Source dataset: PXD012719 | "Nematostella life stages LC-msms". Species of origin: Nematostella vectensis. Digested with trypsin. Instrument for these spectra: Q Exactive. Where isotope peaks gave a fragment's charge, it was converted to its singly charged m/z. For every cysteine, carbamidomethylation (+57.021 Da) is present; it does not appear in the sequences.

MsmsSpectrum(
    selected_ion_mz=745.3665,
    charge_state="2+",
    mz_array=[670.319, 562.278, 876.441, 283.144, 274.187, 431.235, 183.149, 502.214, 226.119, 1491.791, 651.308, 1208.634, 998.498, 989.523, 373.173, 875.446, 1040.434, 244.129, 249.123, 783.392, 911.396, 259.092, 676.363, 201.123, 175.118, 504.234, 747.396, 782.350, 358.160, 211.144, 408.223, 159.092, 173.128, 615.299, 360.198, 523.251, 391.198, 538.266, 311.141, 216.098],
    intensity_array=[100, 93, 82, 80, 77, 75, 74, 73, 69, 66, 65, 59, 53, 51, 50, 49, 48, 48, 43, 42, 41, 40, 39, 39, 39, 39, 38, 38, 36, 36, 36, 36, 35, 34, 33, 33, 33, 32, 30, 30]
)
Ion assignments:
y1 175.118
y3 360.198
y4 431.235
y5 562.278
y8 875.446
b2 244.129
b3 373.173
b4 502.214
b5 615.299
b2-H2O 226.119
int VEE 358.160
Peptide: (+43.01)-TVEEIEALMAQGR
Conf.: probable, 90%
Modified residues: carbamylation on the N-terminus; Calculated monoisotopic mass: 1488.7242 Da; Mass error: -3.9 ppm; Matched intensity: 30%; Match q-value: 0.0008; From protein: Xaa-Pro dipeptidase (NEMVEDRAFT_v1g236342, A7RHF5); Protein's organism: Nematostella vectensis